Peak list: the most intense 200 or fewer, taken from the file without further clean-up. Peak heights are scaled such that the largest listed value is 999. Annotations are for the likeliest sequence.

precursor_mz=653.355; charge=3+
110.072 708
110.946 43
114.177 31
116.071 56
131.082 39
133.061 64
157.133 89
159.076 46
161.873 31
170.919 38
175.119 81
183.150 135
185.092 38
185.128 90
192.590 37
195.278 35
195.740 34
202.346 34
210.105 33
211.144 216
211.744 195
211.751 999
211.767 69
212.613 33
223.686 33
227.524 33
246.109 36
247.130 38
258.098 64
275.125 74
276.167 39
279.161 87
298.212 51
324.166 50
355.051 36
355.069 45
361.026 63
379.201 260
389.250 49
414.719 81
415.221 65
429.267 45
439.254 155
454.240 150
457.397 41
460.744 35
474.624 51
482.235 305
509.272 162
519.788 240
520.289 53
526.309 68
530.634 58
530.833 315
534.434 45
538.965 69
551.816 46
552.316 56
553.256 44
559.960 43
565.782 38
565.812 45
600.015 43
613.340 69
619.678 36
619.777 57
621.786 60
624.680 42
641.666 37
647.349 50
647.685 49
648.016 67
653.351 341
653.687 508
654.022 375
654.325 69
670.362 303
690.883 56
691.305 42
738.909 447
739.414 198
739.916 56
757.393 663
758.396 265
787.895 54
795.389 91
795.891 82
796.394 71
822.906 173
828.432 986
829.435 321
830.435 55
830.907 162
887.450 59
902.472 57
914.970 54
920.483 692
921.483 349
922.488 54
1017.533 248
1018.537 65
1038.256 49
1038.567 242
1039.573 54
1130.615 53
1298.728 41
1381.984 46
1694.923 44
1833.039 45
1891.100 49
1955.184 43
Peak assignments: 110.072 Imm-H, 131.082 a2, 157.133 internal LA-CO, 159.076 b2, 175.119 y1, 183.150 internal PL-CO, 185.128 internal LA, 211.144 internal PL, 246.109 b3, 276.167 y2, 324.166 internal SVH, 379.201 y7²⁺, 389.250 y3, 414.719 y8²⁺, 415.221 y8²⁺ M+1, 439.254 internal PLID, 454.240 a5, 460.744 b9²⁺, 482.235 b5, 509.272 b10²⁺, 519.788 y10²⁺, 520.289 y10²⁺ M+1, 526.309 y4, 565.812 b11²⁺, 613.340 y5, 647.349 p-H2O³⁺, 647.685 p-H2O³⁺ M+1, 648.016 p-H2O³⁺ M+2, 653.351 p³⁺, 653.687 p³⁺ M+1, 654.022 p³⁺ M+2, 670.362 y6, 738.909 y14²⁺, 739.414 y14²⁺ M+1, 739.916 y14²⁺ M+2, 757.393 y7, 758.396 y7 M+1, 828.432 y8, 829.435 y8 M+1, 830.435 y8 M+2, 902.472 b9-H2O, 920.483 b9, 921.483 b9 M+1, 922.488 b9 M+2, 1017.533 b10, 1018.537 b10 M+1, 1038.567 y10, 1039.573 y10 M+1, 1130.615 b11, 1694.923 y16-H2O
Sequences that fit: {"SASVHPLIDPLASGSHLTR": 0.99}
Molecular formula: C85H140N26O27
Monoisotopic mass: 1957.0381 Da
Share of listed intensity explained: 68%
Backbone bonds with an ion: 13 of 18
Protein: Atrophin-1 (ATN1, P54259)
Residues: 1073-1091
Protein's organism: Homo sapiens
Observed mass: 1957.043 Da

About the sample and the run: The specimen is from Homo sapiens. MS2 fragmentation method: HCD.